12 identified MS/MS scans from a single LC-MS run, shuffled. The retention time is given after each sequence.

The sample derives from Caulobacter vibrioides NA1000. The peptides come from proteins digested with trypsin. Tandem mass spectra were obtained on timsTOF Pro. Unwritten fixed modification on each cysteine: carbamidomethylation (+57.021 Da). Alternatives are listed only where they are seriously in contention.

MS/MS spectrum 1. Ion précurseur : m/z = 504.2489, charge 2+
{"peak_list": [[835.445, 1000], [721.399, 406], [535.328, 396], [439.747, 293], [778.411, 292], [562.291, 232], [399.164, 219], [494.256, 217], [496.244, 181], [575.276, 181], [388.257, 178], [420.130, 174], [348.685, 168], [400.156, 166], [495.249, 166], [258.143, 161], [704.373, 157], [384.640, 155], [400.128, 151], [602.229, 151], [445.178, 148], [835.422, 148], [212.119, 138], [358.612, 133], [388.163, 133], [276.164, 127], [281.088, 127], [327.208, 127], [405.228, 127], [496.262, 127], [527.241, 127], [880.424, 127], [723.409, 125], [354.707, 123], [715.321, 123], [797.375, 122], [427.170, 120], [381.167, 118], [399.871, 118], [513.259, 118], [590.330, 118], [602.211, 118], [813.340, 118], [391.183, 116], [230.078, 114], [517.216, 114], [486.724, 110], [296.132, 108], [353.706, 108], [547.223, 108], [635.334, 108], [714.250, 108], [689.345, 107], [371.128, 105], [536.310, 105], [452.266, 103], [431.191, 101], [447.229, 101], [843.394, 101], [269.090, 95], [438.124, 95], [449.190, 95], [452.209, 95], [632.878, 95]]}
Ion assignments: 388.257 y3, 535.328 y4, 721.399 y5, 778.411 y6, 835.445 y7, 230.078 b3, 258.143 y2-NH3, 704.373 y5-NH3, 269.090 b4-H2O, 602.229 b6-H2O, 715.321 b7-H2O, 843.394 b8-H2O, 495.249 precursor-H2O^2
Proposed sequence: GDGGWFLQK [0.99]
RT (min): 34.7

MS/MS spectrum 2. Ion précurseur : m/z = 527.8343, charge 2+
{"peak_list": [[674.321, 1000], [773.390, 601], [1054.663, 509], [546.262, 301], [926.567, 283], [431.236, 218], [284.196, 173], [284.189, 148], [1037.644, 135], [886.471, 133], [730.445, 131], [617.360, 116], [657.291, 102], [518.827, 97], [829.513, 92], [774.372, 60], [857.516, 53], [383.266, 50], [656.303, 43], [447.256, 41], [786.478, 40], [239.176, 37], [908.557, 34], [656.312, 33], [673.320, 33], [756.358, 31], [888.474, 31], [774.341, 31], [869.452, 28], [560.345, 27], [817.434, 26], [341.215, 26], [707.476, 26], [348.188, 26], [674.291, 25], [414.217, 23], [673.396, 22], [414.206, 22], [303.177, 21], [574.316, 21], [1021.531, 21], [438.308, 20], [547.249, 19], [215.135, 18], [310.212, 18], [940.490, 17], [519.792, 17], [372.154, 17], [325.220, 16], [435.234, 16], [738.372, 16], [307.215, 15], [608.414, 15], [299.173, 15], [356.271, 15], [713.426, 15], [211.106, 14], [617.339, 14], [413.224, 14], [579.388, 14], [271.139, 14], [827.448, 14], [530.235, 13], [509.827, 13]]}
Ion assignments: 348.188 y4, 447.256 y5, 560.345 y6, 617.360 y7, 730.445 y8, 829.513 y9, 926.567 y10, 325.220 b3, 438.308 b4, 608.414 b6, 707.476 b7, 908.557 b10, 713.426 y8-NH3, 307.215 b3-H2O, 518.827 precursor-H2O^2, 1054.663 precursor
Proposed sequence: KPVIGIVGGSK [0.99]
Another precursor seems to contribute: GLLVQDQGAR (2+), giving 284.196 b3, 303.177 y3, 383.266 b4, 431.236 y4, 546.262 y5, 674.321 y6, 773.390 y7, 886.471 y8
RT (min): 22.2

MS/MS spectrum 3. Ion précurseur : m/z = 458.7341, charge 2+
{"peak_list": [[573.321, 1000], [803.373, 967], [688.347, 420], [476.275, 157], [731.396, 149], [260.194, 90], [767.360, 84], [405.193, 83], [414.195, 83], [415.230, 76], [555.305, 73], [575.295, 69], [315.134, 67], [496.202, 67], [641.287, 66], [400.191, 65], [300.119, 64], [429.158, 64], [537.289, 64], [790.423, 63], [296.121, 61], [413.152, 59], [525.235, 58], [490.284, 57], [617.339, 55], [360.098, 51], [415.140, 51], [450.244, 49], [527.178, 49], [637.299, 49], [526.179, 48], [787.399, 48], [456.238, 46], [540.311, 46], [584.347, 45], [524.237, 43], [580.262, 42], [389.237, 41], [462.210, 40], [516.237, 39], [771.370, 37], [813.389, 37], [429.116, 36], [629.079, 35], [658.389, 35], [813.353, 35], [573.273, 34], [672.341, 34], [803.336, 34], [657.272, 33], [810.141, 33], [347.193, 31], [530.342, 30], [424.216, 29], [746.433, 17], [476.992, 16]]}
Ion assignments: 260.194 y2, 389.237 y3, 573.321 y5, 688.347 y6, 803.373 y7, 657.272 b6, 555.305 y5-H2O, 300.119 DPS internal, 429.158 DPSE internal
Proposed sequence: IDDPSELK [0.99]
RT (min): 18.4

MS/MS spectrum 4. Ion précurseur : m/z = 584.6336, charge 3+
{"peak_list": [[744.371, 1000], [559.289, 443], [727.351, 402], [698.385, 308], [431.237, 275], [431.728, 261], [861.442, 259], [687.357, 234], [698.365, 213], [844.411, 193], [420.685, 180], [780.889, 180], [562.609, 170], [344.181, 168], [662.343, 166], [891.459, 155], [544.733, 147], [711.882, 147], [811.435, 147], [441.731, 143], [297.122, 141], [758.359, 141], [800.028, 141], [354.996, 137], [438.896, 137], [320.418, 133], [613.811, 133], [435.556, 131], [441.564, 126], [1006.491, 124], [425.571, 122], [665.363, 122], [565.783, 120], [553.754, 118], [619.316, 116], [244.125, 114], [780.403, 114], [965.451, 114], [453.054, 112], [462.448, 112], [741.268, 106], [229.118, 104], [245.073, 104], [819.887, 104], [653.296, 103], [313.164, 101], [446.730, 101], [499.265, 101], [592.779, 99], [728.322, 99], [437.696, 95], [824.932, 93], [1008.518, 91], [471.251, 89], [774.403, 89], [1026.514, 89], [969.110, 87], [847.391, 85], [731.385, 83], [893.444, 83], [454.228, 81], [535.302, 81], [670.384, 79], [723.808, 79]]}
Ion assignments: 431.237 y4, 559.289 y5, 687.357 y6, 344.181 y6^2, 744.371 y7, 891.459 y8, 471.251 b4, 698.385 b6, 861.442 b7, 1008.518 b8, 727.351 y7-NH3, 454.228 b4-NH3, 844.411 b7-NH3, 780.889 b14-NH3^2, 670.384 a6
Proposed sequence: NDKLVQYFGQQGQAR [0.99]
RT (min): 27.7

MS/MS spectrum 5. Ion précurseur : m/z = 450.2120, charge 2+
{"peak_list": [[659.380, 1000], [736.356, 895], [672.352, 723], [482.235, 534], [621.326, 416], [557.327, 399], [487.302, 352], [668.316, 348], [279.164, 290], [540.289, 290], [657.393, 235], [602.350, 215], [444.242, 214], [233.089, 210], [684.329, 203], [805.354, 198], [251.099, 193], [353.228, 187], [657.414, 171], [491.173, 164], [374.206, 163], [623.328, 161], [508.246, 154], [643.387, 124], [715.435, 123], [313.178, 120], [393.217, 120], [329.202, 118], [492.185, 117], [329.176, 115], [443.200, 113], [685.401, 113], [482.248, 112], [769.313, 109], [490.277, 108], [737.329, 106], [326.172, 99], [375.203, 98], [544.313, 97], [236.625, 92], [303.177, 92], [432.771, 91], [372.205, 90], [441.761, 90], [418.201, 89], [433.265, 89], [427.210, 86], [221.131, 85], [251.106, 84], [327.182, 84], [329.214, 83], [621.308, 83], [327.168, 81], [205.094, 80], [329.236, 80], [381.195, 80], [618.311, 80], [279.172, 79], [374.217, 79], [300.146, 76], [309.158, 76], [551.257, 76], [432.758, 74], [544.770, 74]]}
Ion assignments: 393.217 y3, 508.246 y4, 621.326 y5, 736.356 y6, 444.242 y4-CH4SO, 557.327 y5-CH4SO, 672.352 y6-CH4SO, 251.099 a2
Proposed sequence: YDIDM[Oxidation]VK [0.99]
RT (min): 20.8

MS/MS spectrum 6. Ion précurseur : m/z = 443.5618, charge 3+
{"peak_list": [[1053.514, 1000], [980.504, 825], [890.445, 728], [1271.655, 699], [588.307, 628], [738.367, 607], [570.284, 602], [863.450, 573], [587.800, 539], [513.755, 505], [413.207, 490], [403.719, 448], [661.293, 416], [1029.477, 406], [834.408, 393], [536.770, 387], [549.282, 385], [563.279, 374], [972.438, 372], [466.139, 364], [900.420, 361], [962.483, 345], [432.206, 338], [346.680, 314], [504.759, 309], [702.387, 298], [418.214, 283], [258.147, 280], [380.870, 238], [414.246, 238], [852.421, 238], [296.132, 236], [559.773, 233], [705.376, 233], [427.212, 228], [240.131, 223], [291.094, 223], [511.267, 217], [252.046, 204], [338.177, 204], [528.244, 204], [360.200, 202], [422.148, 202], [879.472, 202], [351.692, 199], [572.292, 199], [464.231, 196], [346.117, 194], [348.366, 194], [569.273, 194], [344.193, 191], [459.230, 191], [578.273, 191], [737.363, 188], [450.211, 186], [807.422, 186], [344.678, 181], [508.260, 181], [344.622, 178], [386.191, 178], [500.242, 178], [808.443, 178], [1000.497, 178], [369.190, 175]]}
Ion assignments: 879.472 y7, 980.504 y8, 587.800 y10^2, 1271.655 y11, 450.211 b5, 549.282 b6, 705.376 b7, 258.147 y2-NH3, 432.206 b5-H2O, 344.193 b7-H2O^2, 344.678 b7-NH3^2, 588.307 y10^2 isotope
Proposed sequence: GPGHTVRGEYQK [0.99]
RT (min): 8.4

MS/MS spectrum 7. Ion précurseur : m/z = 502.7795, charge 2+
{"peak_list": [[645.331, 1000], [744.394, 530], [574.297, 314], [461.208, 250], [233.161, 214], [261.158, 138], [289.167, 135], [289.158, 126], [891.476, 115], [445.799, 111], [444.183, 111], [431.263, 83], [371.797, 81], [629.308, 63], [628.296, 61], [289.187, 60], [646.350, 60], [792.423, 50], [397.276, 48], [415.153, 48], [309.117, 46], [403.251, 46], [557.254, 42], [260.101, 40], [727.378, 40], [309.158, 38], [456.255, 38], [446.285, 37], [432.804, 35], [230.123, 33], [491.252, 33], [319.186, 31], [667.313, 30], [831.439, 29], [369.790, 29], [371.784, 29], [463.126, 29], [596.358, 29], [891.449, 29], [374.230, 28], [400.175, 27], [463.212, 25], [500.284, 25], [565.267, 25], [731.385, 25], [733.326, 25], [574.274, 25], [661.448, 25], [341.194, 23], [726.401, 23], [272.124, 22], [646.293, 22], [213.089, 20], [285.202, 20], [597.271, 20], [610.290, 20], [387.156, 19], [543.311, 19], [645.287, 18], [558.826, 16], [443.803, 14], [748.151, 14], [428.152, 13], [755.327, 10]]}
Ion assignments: 289.158 y2, 461.208 y4, 574.297 y5, 645.331 y6, 744.394 y7, 891.476 y8, 261.158 b2, 431.263 b4, 387.156 y3-NH3, 444.183 y4-NH3, 557.254 y5-NH3, 628.296 y6-NH3, 726.401 y7-H2O, 727.378 y7-NH3, 233.161 a2
Proposed sequence: LFVAIGDNR [0.99]
RT (min): 33.7

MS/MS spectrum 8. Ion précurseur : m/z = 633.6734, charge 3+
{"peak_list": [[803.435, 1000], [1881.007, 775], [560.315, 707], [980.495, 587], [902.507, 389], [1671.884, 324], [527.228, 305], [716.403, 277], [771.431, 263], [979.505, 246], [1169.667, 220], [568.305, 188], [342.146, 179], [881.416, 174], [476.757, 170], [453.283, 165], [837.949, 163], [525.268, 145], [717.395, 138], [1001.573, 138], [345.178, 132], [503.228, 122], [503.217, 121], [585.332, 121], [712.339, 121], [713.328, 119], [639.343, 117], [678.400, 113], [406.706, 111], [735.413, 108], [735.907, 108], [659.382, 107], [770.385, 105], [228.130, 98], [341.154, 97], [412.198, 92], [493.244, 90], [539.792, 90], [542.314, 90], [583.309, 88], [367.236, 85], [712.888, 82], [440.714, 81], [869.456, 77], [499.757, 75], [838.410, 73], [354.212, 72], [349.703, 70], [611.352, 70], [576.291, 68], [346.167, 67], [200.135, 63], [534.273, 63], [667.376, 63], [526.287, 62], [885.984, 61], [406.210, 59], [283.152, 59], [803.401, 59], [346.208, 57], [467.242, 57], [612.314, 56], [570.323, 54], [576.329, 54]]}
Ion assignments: 560.315 y5, 659.382 y6, 716.403 y7, 803.435 y8, 902.507 y9, 1001.573 y10, 1169.667 y12, 585.332 y12^2, 735.413 y15^2, 1671.884 y17, 885.984 y18^2, 228.130 b2, 349.703 y7-H2O^2, 576.329 y12-H2O^2, 342.146 b3-NH3, 412.198 b4-H2O, 527.228 b5-H2O, 712.339 b7-H2O, 713.328 b7-NH3, 881.416 b9-NH3, 440.714 b9-H2O^2, 979.505 b10-H2O, 980.495 b10-NH3, 539.792 b11-H2O^2, 583.309 b12-H2O^2, 612.314 b13-NH3^2, 345.178 SGVT internal, 354.212 GKPA internal, 367.236 PAVV internal
Proposed sequence: QVMADGKPAVVSGVTLNGR [0.99]
RT (min): 29.5

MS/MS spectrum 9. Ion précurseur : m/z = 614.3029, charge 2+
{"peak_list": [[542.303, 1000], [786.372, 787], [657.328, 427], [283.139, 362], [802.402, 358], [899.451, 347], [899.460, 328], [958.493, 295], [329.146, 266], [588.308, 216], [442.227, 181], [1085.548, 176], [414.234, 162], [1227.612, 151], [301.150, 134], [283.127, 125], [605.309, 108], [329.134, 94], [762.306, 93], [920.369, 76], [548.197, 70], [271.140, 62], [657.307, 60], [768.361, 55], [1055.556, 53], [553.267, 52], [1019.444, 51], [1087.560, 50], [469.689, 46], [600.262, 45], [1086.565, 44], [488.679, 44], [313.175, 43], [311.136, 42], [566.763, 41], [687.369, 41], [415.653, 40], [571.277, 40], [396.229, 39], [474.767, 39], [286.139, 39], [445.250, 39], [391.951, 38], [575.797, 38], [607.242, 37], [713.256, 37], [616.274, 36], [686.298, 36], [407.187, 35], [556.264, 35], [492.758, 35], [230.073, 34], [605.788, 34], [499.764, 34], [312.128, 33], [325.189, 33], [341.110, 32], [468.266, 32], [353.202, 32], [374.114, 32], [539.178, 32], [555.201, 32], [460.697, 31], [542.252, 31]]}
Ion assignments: 445.250 y4, 542.303 y5, 657.328 y6, 786.372 y7, 899.460 y8, 499.764 y9^2, 1055.556 y10, 230.073 b3, 329.146 b4, 442.227 b5, 571.277 b6, 686.298 b7, 768.361 y7-H2O, 311.136 b4-H2O, 553.267 b6-H2O, 301.150 a4, 414.234 a5, 605.788 precursor-NH3^2, 271.140 GVN internal
Proposed sequence: GDGVIEDPGVNR [0.99]
RT (min): 21.1

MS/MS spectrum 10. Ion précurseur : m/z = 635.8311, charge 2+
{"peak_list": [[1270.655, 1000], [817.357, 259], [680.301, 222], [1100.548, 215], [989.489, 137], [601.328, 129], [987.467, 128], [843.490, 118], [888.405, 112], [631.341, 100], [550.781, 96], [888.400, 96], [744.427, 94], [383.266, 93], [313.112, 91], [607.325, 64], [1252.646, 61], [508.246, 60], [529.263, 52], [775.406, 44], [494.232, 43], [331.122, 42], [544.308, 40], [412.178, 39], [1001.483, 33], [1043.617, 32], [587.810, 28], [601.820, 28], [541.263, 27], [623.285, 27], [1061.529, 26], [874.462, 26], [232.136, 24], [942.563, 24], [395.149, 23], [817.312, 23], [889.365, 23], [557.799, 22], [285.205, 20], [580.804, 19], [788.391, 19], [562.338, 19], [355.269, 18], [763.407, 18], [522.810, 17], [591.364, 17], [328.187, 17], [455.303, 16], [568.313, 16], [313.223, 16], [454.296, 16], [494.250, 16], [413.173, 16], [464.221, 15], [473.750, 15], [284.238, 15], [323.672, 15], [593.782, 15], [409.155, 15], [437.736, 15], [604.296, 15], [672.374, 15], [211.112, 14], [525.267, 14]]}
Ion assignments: 508.246 y4, 623.285 y5, 680.301 y6, 817.357 y7, 888.400 y8, 987.467 y9, 494.232 y9^2, 1100.548 y10, 550.781 y10^2, 383.266 b4, 454.296 b5, 591.364 b6, 763.407 b8, 355.269 a4, 1270.655 precursor
Proposed sequence: AVIVAHGDFEGR [0.99]
RT (min): 22.0

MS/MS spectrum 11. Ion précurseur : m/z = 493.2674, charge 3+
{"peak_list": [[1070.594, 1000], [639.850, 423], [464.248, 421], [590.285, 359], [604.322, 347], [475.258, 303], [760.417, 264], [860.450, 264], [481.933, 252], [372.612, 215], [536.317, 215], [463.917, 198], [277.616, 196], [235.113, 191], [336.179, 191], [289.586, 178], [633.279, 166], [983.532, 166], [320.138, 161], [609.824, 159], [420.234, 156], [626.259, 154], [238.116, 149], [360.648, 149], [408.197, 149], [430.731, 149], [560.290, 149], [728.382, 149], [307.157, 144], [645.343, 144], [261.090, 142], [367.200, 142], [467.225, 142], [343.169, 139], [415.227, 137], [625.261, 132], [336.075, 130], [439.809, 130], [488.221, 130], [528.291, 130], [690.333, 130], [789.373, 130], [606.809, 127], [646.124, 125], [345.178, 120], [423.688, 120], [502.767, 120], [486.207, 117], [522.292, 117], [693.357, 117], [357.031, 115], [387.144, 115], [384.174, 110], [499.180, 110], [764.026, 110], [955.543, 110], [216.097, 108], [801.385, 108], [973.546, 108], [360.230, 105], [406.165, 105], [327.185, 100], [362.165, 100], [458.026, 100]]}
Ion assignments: 360.230 y3, 475.258 y4, 590.285 y5, 860.450 y8, 430.731 y8^2, 973.546 y9, 1070.594 y10, 604.322 y11^2, 639.850 y12^2, 408.197 b4, 760.417 b8, 955.543 y9-H2O, 488.221 b5-NH3, 336.179 b7-H2O^2
Proposed sequence: AQAHPLAAKDDKGR [0.99]
RT (min): 6.5

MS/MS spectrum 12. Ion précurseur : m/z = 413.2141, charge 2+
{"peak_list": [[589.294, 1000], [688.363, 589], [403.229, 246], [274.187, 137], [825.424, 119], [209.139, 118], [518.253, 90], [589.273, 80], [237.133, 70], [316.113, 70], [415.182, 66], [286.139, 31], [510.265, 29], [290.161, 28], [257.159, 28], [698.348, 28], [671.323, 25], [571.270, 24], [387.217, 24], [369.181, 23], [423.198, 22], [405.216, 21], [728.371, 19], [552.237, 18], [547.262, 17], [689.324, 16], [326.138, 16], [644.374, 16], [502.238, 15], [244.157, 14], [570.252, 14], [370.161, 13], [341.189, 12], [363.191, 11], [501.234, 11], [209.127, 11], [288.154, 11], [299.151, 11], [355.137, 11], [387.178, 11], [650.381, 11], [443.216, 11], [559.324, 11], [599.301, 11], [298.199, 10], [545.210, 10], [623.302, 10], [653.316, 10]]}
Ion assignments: 274.187 y2, 403.229 y3, 518.253 y4, 589.294 y5, 688.363 y6, 237.133 b2, 423.198 b4, 552.237 b5, 257.159 y2-NH3, 501.234 y4-NH3, 290.161 b3-H2O, 209.139 a2, 825.424 precursor, 286.139 VAD internal, 316.113 ADE internal, 415.182 VADE internal
Proposed sequence: HVADEVR [0.99]
RT (min): 8.4